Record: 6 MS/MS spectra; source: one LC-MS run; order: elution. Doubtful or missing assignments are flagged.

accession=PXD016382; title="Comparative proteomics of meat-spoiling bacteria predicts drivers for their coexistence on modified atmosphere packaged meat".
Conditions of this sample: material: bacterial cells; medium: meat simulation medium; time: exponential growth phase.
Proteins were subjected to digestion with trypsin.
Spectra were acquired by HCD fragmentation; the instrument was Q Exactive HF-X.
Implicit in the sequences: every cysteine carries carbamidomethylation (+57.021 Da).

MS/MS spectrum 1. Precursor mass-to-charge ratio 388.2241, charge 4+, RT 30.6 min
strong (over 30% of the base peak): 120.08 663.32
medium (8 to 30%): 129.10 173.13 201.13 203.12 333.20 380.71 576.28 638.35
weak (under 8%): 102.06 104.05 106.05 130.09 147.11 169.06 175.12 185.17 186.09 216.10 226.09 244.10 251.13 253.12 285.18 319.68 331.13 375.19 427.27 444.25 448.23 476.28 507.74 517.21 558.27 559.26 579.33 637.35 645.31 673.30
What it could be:
1. IKDPENPAKLPAEK	0.60
Neutral mass: 1548.867 Da
Fragment assignments:
- y1, 147.11
- y4, 444.25
- y8^2+, 427.27
- y1-NH3, 130.09
- imm(E), 102.06

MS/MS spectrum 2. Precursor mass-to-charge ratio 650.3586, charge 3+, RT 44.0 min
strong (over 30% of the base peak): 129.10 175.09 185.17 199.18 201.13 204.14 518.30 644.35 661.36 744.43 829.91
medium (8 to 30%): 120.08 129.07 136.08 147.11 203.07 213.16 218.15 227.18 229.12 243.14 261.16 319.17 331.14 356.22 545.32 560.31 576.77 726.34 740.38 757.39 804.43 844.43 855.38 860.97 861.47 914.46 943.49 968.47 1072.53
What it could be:
1. EVLKDVDDYKAQIIDGK	0.90
Modified residues: none
Molecular formula: C86H141N21O30
Cleavages seen: 8 of 16
Source protein: BMP family protein (RAK27_06530, A0AAW9JUP6)
Neutral mass: 1948.054 Da
Fragment assignments:
- y1, 147.11
- y2, 204.14
- y3, 319.17
- y7, 744.43
- y9^2+, 518.30
- y13^2+, 740.38
- y14^2+, 804.43
- y15^2+, 860.97
- b2, 229.12
- b8, 914.46
- y1-H2O, 129.10
- a2, 201.13
- p-H2O^3+, 644.35
- imm(Y), 136.08
- y15^2+ isotope, 861.47

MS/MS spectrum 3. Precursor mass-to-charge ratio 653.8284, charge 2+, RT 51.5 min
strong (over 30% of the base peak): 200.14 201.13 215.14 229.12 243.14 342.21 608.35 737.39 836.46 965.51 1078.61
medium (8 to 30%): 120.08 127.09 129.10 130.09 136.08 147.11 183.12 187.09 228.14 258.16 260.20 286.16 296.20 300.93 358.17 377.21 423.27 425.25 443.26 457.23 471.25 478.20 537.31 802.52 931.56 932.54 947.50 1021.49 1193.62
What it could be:
1. VWDTWIETKE	0.50
2. ELDYYEAYLK	0.05
Neutral mass: 1305.642 Da
Fragment assignments (best match):
- y3, 377.21
- y8, 1021.49
- b2, 286.16
- a2, 258.16

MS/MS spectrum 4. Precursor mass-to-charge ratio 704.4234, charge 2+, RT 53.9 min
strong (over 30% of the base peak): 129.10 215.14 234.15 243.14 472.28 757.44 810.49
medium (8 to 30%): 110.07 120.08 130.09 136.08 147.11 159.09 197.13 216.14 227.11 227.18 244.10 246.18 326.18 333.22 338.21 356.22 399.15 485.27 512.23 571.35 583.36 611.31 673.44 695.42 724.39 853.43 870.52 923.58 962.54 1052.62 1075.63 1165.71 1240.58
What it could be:
1. ELIELHNLLVSK	0.99
Modified residues: none
Molecular formula: C64H110N16O19
Cleavages seen: 9 of 11
Source protein: Glutamyl-tRNA(Gln) amidotransferase subunit A (gatA, A0AAW9K2H9)
Neutral mass: 1406.832 Da
Fragment assignments:
- y1, 147.11
- y2, 234.15
- y3, 333.22
- y6, 673.44
- y7, 810.49
- y8, 923.58
- y9, 1052.62
- y10, 1165.71
- y10^2+, 583.36
- b2, 243.14
- b3, 356.22
- b4, 485.27
- b8, 962.54
- b9, 1075.63
- y1-H2O, 129.10
- y1-NH3, 130.09
- y2-H2O, 216.14
- b3-H2O, 338.21
- a2, 215.14
- p-H2O^2+, 695.42
- internal LI, 227.18
- imm(H), 110.07

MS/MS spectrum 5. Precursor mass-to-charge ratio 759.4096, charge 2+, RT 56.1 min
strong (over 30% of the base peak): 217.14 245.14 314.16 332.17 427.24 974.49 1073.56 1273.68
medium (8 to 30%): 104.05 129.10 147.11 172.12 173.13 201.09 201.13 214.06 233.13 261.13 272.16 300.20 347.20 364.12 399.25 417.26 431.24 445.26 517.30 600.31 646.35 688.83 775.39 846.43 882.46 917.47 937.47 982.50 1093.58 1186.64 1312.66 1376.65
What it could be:
1. MISIVGAAEEGLAEK	0.99
Modified residues: none
Molecular formula: C65H112N16O23S
Cleavages seen: 11 of 14
Source protein: NADP-dependent oxidoreductase (RAK27_09380, A0AAW9K3T0)
Neutral mass: 1516.805 Da
Fragment assignments:
- y1, 147.11
- y3, 347.20
- y5, 517.30
- y6, 646.35
- y7, 775.39
- y8, 846.43
- y9, 917.47
- y10, 974.49
- y11, 1073.56
- y12, 1186.64
- y13, 1273.68
- b2, 245.14
- b3, 332.17
- b4, 445.26
- y1-H2O, 129.10
- b3-H2O, 314.16
- b4-H2O, 427.24
- a2, 217.14
- a4, 417.26
- internal IS-CO, 173.13
- internal AE, 201.09
- internal IS, 201.13
- internal SIV, 300.20
- imm(M), 104.05

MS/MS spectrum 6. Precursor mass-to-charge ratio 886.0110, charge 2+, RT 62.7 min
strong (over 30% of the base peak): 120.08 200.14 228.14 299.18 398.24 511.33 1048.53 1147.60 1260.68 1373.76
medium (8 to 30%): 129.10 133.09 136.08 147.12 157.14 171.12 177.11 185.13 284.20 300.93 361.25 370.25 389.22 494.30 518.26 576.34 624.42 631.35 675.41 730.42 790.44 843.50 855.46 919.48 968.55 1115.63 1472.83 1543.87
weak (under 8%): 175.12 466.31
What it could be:
1. NIAVLIVEEDVSQTIK	0.99
Modified residues: none
Molecular formula: C78H135N19O27
Cleavages seen: 12 of 15
Source protein: histidine kinase (RAK27_04045, A0AAW9JN28)
Neutral mass: 1770.007 Da
Fragment assignments:
- y1, 147.12
- y3, 361.25
- y5, 576.34
- y6, 675.41
- y7, 790.44
- y8, 919.48
- y9, 1048.53
- y10, 1147.60
- y11, 1260.68
- y12, 1373.76
- y13, 1472.83
- y14, 1543.87
- b2, 228.14
- b3, 299.18
- b4, 398.24
- b5, 511.33
- b6, 624.42
- y1-H2O, 129.10
- b5-NH3, 494.30
- a2, 200.14
- a4, 370.25
- internal IA-CO, 157.14
- internal AV, 171.12
- internal IA, 185.13
- internal IAV, 284.20